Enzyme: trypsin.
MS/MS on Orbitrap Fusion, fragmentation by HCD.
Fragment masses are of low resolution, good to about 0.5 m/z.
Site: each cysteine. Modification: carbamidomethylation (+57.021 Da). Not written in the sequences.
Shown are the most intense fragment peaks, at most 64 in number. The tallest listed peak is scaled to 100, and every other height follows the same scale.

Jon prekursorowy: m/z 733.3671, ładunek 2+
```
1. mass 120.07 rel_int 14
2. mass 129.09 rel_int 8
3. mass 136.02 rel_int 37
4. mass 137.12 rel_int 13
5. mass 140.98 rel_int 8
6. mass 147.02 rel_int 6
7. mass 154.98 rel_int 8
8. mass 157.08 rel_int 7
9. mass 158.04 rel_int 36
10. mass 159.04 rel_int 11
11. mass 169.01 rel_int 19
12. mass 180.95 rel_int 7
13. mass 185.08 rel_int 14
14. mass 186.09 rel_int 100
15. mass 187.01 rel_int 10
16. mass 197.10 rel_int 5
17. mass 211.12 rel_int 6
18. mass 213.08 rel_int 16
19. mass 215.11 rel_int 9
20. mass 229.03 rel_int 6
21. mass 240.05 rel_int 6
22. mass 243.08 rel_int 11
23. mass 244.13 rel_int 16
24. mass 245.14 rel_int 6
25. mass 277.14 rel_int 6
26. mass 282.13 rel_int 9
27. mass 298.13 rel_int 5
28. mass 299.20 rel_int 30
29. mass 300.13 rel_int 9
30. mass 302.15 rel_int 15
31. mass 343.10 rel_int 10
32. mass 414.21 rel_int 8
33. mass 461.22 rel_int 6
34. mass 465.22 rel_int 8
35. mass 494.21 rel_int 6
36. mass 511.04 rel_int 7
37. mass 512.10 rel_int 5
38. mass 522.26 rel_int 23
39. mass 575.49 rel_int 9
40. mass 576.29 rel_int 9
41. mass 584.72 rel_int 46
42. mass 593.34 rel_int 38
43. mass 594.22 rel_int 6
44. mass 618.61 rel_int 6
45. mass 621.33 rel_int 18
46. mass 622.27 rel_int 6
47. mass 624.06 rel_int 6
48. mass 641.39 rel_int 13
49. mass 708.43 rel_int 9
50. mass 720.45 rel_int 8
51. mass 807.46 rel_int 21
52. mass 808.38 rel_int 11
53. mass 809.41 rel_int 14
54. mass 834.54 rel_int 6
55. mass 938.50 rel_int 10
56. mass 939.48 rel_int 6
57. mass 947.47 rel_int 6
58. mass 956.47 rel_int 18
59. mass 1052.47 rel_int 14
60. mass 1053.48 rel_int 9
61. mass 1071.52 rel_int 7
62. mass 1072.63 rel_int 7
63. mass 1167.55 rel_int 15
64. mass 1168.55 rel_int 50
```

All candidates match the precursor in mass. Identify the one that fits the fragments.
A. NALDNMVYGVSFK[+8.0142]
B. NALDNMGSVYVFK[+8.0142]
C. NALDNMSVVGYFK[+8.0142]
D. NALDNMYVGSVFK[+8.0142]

Option: C; peptide: NALDNMSVVGYFK[+8.0142].

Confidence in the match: almost certain, 99%
Peak annotations:
mz,ion
154.98,y1
302.15,y2
465.22,y3
522.26,y4
621.33,y5
720.45,y6
807.46,y7
938.50,y8
1052.47,y9
1167.55,y10
584.72,y10^2
186.09,b2
299.20,b3
414.21,b4
575.49,y10-18^2
169.01,b2-17
282.13,b3-17
158.04,a2
120.07,imm F
136.02,imm Y
622.27,y5 13C
808.38,y7 13C
939.48,y8 13C
1053.48,y9 13C